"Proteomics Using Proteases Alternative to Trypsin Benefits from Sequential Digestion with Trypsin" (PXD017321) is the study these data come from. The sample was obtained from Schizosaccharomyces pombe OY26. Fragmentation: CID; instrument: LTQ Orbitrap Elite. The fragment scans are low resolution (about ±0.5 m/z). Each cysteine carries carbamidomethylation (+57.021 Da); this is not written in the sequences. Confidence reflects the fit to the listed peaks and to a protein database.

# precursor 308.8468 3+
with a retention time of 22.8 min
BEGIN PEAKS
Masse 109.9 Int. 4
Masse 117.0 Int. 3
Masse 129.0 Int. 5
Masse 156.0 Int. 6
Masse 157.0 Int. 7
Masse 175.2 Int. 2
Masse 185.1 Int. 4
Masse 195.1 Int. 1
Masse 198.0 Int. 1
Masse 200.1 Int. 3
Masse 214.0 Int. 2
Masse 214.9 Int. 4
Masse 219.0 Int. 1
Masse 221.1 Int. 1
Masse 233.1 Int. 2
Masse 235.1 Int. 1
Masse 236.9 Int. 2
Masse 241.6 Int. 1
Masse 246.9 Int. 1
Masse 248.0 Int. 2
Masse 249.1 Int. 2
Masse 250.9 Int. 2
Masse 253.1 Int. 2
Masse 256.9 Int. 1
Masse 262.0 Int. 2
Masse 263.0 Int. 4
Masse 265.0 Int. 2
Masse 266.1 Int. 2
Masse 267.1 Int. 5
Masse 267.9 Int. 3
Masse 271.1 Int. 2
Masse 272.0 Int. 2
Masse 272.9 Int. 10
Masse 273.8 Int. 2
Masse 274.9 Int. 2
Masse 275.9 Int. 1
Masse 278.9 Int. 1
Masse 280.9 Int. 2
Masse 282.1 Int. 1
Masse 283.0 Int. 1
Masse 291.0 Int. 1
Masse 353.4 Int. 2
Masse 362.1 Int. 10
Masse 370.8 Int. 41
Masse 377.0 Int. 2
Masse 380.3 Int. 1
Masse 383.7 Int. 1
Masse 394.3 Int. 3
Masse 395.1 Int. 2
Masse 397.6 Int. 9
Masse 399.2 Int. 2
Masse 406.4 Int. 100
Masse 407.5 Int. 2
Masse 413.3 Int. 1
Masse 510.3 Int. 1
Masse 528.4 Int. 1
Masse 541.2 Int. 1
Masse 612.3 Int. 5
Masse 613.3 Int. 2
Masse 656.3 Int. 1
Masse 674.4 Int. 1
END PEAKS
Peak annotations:
156.0: y1 +H
612.3: y5
370.8: y6++ +K
406.4: y7++ +A
185.1: b2 +LA
267.1: y2-NH3
362.1: y6-NH3++ or y6-H2O++
397.6: y7-H2O++ or y7-NH3++
109.9: imm H
613.3: y5 isotope
Candidate sequences:
- LAKAKEQH | 99%
PTMs: none
Chemical formula: C40H69N13O12
Calculated mass: 923.5189 Da
Share of listed intensity explained: 63%
Bonds covered: 4 of 7
Protein match: Glutathione S-transferase 2 (gst2, O59827)